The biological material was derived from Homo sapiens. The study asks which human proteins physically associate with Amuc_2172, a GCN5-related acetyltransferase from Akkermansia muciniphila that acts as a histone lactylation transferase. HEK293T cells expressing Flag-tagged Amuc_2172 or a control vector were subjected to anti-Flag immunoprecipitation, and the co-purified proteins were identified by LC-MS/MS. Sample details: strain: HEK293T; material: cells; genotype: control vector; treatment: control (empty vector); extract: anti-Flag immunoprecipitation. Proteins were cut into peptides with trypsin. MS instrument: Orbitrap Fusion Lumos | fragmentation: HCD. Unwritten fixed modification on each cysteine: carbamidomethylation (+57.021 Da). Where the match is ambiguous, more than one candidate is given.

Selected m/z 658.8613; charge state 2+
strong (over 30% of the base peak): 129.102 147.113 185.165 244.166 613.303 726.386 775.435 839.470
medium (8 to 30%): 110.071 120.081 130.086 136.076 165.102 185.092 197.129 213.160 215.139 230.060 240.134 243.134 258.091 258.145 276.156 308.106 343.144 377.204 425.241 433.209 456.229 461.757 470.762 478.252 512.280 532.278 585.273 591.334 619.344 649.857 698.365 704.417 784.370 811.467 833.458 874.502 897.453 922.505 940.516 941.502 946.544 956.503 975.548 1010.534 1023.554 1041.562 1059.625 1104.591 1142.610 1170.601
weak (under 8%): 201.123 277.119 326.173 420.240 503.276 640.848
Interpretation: not identified
Observed mass: 1315.708 Da